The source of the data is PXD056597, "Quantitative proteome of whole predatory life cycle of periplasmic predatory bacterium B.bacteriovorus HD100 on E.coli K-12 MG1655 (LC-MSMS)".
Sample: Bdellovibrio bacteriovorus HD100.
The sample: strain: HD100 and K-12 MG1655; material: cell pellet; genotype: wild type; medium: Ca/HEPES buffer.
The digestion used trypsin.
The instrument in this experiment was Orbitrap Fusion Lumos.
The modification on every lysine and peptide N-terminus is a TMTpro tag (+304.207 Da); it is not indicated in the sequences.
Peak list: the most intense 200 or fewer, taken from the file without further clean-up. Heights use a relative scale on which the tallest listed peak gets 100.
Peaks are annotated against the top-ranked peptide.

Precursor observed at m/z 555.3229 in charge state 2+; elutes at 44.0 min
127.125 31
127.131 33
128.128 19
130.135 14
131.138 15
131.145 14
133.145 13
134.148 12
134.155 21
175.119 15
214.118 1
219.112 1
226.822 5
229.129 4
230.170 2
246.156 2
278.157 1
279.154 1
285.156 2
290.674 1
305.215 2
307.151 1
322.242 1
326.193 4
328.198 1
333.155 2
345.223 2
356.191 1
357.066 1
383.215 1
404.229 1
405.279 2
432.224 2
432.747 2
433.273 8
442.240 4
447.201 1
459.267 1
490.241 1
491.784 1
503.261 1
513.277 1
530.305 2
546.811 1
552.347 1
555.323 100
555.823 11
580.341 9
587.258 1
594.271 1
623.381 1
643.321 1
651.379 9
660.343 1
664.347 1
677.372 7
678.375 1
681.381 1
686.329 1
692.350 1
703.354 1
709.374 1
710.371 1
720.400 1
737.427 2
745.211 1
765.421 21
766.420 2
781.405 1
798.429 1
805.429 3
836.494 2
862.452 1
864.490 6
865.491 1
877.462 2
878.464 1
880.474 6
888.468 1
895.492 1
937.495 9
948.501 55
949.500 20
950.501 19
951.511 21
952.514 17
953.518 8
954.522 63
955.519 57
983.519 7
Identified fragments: 175.119 y1, 246.156 y2, 345.223 y3, 459.267 y4, 530.305 y5, 677.372 y6, 433.273 b1, 580.341 b2, 651.379 b3, 765.421 b4, 864.490 b5, 229.129 y2-17, 328.198 y3-17, 442.240 y4-17, 513.277 y5-17, 660.343 y6-17, 405.279 a1, 552.347 a2, 623.381 a3, 737.427 a4, 836.494 a5, 546.811 parent-17^2, 555.323 parent^2, 285.156 internal ANV, 333.155 internal FAN, 356.191 internal ANVA, 432.224 internal FANV, 305.215 intact tag, 127.125 reporter ion, 127.131 reporter ion, 128.128 reporter ion, 130.135 reporter ion, 131.138 reporter ion, 131.145 reporter ion, 133.145 reporter ion, 134.148 reporter ion, 134.155 reporter ion, 555.823 parent^2 M+1, 678.375 y6 M+1, 766.420 b4 M+1, 865.491 b5 M+1
Leading candidate: QFANVAR
Posterior probability: 99%
Alternative assignments: n/a
Mods: only the fixed ones; Explained intensity: 55%; Protein match: Lon protease (lon, Q6MH16); Species: Bdellovibrio bacteriovorus; Measured neutral mass: 1108.631 Da